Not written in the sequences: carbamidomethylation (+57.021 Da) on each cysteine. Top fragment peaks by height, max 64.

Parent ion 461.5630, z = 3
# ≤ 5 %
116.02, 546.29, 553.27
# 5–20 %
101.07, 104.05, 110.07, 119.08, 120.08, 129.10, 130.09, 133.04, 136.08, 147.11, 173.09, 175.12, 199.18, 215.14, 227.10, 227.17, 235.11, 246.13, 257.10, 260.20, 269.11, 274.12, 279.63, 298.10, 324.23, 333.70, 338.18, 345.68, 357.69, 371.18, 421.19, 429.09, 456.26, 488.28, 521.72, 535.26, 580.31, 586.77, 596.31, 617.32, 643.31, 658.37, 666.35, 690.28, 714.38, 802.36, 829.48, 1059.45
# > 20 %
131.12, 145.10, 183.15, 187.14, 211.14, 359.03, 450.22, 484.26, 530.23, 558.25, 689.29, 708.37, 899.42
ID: PILCPIMHCNK (0.99)
Modified residues: only the fixed ones; Chemical formula: C59H99N17O15S3; Calculated monoisotopic mass: 1381.6669 Da; Bond coverage: 9 of 10; Protein match: E3 SUMO-protein ligase ZNF451 (ZNF451, Q9Y4E5); Protein's organism: Homo sapiens; Precursor neutral mass: 1381.667 Da
Explained peaks: 147.11 y1+, 421.19 y3+, 558.25 y4+, 279.63 y4++, 689.29 y5+, 802.36 y6+, 899.42 y7+, 450.22 y7++, 1059.45 y8+, 530.23 y8++, 586.77 y9++, 643.31 y10++, 211.14 b2+, 324.23 b3+, 484.26 b4+, 129.10 y1-H2O+, 130.09 y1-NH3+, 521.72 y8-NH3++, 183.15 a2+, 456.26 a4+, 199.18 internal IL-CO, 227.17 internal IL, 246.13 internal LC-CO, 269.11 internal MH, 274.12 internal LC, 298.10 internal HC, 371.18 internal LCP, 104.05 Imm-M, 110.07 Imm-H, 133.04 Imm-C(cam)

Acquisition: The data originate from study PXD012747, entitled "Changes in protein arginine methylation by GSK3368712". Sample origin: Homo sapiens. Protease used: trypsin. Fragmented by HCD.